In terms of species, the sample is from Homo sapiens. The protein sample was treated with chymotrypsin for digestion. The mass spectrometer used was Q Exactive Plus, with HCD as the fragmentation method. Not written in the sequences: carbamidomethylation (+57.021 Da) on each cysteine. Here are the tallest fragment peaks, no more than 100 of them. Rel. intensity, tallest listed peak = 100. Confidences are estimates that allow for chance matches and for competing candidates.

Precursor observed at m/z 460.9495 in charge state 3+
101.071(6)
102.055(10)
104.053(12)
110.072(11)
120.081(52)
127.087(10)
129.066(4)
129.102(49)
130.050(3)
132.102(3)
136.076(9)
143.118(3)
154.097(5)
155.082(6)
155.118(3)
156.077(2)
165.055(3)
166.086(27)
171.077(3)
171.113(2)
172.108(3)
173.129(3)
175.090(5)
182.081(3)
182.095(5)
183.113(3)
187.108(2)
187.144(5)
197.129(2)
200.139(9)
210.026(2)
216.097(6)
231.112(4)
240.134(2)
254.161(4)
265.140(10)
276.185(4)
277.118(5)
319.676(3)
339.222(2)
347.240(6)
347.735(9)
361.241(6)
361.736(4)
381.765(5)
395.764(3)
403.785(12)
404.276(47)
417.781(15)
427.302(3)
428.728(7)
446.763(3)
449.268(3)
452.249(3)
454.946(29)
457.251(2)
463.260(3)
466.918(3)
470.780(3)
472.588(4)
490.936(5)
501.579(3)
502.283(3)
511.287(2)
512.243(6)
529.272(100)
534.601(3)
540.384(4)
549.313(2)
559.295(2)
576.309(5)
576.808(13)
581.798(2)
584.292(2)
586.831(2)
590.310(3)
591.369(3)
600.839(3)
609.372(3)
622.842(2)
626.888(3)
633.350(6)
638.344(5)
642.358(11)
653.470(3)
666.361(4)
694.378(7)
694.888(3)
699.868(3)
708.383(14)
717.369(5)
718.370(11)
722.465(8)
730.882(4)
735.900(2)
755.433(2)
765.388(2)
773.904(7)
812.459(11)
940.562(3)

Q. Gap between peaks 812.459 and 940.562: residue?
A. The observed gap, 128.103, agrees with the residue mass of lysine (K), 128.095.

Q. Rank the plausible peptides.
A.
#1 QALKKGLIPREQ	near certain, 99%

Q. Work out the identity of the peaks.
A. 529.272 y4+; 454.946 parent-H2O+++; 417.781 b8-H2O++; 642.358 y5+; 812.459 y7+; 265.140 y4++; 102.055 imm E; 722.465 b7-NH3+; 101.071 a1+; 361.241 b7-H2O++; 512.243 y4-NH3+; 182.095 b2-H2O+; 276.185 b5-H2O++; 129.066 y1-H2O+; 361.736 b7-NH3++; 940.562 y8+; 626.888 y11++; 172.108 a2+; 427.302 internal-LKKG; 470.780 y8++; 609.372 b6-NH3+; 591.369 y10++; 130.050 y1-NH3+; 755.433 y6+

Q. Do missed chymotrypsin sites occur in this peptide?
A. Yes, 2: after L3 and L7.

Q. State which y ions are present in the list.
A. y4, y5, y6, y7, y8, y10 and y11.